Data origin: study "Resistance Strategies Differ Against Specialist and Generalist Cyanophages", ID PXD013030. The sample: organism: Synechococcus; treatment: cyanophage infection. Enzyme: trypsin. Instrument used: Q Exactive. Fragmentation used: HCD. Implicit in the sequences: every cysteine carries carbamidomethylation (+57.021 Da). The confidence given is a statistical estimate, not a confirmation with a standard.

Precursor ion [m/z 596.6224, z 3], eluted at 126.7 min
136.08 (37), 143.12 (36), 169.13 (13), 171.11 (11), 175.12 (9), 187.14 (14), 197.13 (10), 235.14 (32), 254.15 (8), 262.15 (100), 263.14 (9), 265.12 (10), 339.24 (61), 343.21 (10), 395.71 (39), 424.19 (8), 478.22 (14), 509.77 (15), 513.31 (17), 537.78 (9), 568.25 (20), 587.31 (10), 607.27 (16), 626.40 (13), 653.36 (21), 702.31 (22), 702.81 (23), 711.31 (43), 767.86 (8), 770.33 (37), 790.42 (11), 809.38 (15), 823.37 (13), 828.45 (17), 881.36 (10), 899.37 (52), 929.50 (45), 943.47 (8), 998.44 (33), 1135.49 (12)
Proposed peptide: GIT[Dehydrated]INTAHVEYETDSR [medium]; GITINT[Dehydrated]AHVEYETDSR [very low]
The peaks do not settle the modification site.
Measured neutral mass: 1786.845 Da
Ion assignments (first sequence): y2 (262.15), y7 (899.37), y12++ (711.31), b8++ (395.71), imm. Y (136.08), y6 (770.33), a2 (143.12), y8 (998.44), y12-NH3++ (702.81), y12-H2O++ (702.31), b7 (653.36), y9++ (568.25), y5 (607.27), y14++ (809.38), b10++ (509.77), y4 (478.22), int(IT[Dehydrated]-CO) (169.13), y9 (1135.49), b2 (171.11), b8 (790.42), y7-H2O (881.36), int(IT[Dehydrated]) (197.13), y1 (175.12), int(NTAH) (424.19), b3 (254.15), y13++ (767.86)